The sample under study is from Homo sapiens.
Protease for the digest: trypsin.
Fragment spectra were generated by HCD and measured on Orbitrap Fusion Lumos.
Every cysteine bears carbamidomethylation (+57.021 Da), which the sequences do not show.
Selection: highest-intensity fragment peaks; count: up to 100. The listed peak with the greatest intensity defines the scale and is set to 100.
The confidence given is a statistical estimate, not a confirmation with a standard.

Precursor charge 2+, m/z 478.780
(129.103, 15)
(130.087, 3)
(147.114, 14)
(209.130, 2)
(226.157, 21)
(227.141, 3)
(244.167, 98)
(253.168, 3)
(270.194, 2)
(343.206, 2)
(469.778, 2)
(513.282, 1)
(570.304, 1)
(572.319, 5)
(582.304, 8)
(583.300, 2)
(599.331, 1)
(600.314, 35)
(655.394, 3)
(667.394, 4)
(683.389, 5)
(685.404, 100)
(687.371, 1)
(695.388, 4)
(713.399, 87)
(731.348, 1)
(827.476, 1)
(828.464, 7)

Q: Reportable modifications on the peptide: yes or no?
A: No reportable modification.

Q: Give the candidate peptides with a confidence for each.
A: LREGGSIPK
Match confidence: very high

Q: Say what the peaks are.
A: a7 at 685.404, y2 at 244.167, b7 at 713.399, b6 at 600.314, y2-H2O at 226.157, y1-H2O at 129.103, y1 at 147.114, b6-H2O at 582.304, a6 at 572.319, b7-H2O at 695.388, b2-NH3 at 253.168, y1-NH3 at 130.087, y2-NH3 at 227.141, b2 at 270.194, precursor-H2O++ at 469.778, y7 at 687.371, b5 at 513.282

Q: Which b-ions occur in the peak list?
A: b2, b5, b6 and b7.

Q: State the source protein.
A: Histone-lysine N-methyltransferase SETD5 (SETD5, Q9C0A6), residues 1175 to 1183.

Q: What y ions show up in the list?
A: y1, y2 and y7.

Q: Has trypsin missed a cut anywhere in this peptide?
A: 1 missed, following R2.